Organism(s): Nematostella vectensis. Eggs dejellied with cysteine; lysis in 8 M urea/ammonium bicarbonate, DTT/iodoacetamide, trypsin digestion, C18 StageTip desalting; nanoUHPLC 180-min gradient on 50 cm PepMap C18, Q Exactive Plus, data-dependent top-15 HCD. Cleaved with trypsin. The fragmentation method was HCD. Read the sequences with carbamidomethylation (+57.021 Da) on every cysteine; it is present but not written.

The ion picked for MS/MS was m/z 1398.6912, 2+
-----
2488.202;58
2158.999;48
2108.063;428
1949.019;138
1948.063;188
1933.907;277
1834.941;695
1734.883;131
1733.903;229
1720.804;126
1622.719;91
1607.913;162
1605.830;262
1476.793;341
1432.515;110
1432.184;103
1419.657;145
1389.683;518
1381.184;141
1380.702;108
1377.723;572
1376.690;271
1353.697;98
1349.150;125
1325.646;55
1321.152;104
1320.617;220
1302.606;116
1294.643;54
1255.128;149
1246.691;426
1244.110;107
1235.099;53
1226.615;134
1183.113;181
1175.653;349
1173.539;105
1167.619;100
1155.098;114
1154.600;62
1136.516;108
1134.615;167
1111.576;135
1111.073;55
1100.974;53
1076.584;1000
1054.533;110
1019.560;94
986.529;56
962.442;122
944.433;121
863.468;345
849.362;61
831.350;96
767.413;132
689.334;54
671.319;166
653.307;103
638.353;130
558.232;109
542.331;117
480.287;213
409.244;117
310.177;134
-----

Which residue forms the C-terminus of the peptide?
Residue: lysine (K).

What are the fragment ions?
y2 310.177
y3 409.244
y4 480.287
b7-18 558.232
y6 638.353
b8-18 671.319
b8 689.334
b9-18 831.350
b9 849.362
y8 863.468
b10-18 944.433
b10 962.442
y9 1019.560
y19(2+) 1054.533
y10 1076.584
y20(2+) 1111.073
y20(2+) 13C 1111.576
y21(2+) 1154.600
y21(2+) 13C 1155.098
b12-18 1173.539
y11 1175.653
y22(2+) 1183.113
y23(2+) 1226.615
b25-18(2+) 1235.099
b25(2+) 1244.110
y12 1246.691
y24(2+) 1255.128
b13-18 1302.606
b13 1320.617
b26(2+) 1325.646
y26(2+) 1349.150
y13 1377.723
precursor-18(2+) 1389.683
b14 1419.657
y14 1476.793
y15 1605.830
b17 1720.804
y16 1733.903
y17 1834.941
b19 1933.907
y18 1948.063
y19 2108.063
b21 2158.999

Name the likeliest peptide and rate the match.
  VGMGSGSICITQEVMAVGRPQGTAVYK [99%]

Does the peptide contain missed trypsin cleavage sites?
No, none.